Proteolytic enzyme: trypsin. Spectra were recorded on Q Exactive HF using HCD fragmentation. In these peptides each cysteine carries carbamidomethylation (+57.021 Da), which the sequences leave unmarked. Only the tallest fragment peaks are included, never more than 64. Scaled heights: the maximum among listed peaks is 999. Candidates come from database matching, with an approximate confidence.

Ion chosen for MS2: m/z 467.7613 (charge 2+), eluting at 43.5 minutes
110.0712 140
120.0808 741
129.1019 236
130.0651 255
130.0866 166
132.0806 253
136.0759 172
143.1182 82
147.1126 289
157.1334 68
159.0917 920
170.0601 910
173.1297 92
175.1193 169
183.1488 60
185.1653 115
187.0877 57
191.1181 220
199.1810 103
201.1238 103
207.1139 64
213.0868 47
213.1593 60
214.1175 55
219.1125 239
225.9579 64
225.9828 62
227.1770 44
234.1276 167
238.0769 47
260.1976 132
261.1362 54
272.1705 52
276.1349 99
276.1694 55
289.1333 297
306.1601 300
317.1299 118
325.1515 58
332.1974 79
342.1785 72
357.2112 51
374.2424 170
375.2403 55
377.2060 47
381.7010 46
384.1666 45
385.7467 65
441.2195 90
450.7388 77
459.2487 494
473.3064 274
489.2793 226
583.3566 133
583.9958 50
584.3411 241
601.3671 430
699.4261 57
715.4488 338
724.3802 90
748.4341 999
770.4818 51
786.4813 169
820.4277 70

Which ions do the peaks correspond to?
y1 147.1126 | y2 260.1976 | y3 374.2424 | y4 473.3064 | y5 601.3671 | y6 748.4341 | y1-H2O 129.1019 | y1-NH3 130.0866 | y3-NH3 357.2112 | y5-NH3 584.3411 | a2 306.1601 | p-NH3^2 459.2487 | int VN 214.1175 | int FQ 276.1349 | int QVN 342.1785 | immonium F 120.0808 | immonium W 159.0917

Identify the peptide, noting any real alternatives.
WFQVNLK (prob. 99%)

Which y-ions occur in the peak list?
y1, y2, y3, y4, y5 and y6.

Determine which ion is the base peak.
m/z 748.4341 = y6; the last 6 residues (FQVNLK), charge 1+.

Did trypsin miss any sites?
Zero missed sites.

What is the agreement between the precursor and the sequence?
That is an error of +0.9 ppm, since the calculated m/z is 467.7609.